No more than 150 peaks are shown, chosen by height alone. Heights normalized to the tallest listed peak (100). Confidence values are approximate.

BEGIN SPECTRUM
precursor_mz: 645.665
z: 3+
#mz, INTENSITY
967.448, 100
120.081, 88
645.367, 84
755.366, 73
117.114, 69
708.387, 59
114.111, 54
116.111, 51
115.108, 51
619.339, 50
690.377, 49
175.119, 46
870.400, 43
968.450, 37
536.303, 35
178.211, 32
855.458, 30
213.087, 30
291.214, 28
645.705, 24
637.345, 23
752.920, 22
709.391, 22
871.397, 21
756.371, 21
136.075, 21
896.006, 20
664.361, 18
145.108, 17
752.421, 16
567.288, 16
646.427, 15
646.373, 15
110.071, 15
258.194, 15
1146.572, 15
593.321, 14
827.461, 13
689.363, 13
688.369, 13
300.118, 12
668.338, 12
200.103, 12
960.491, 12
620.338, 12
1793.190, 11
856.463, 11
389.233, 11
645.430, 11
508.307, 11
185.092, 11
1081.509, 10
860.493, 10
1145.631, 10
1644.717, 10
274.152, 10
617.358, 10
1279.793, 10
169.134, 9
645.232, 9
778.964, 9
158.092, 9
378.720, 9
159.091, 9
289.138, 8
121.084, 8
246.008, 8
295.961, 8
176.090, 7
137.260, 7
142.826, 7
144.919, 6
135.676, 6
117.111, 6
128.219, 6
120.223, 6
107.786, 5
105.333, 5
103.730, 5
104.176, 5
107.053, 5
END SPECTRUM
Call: [+144.1021]-LMFTAFLPDSTGSFTR (0.99)
PTMs: an iTRAQ 4-plex tag on the N-terminus
Source protein: Nuclear factor NF-kappa-B p105 subunit (Nfkb1, P25799)
Taxon: Mus musculus
Observed mass: 1933.973 Da
Residues whose order the peaks leave open: G12-T15
Assigned peaks: y1 at 175.119; y5 at 567.288; y6 at 668.338; y7 at 755.366; y8 at 870.400; y9 at 967.448; b1 at 258.194; b2 at 389.233; b3 at 536.303; b4 at 637.345; b5 at 708.387; b6 at 855.458; y1-NH3 at 158.092; b4-H2O at 619.339; b5-H2O at 690.377; a3 at 508.307; a6 at 827.461; PD-CO internal at 185.092; PD internal at 213.087; PDS internal at 300.118; immonium F at 120.081; intact tag at 145.108; reporter at 114.111; reporter at 115.108; reporter at 116.111; reporter at 117.111; reporter at 117.114; immonium F isotope at 121.084; b4-H2O isotope at 620.338; b5 isotope at 709.391; y7 isotope at 756.371; b6 isotope at 856.463; y8 isotope at 871.397; y9 isotope at 968.450

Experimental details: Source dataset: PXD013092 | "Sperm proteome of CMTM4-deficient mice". Organism of origin: Mus musculus. Experimental condition: material: sperm; itraq mix: Cmtm4 knockout and wild type. Proteolytic enzyme: trypsin. The mass spectrometer used for acquisition was Q Exactive.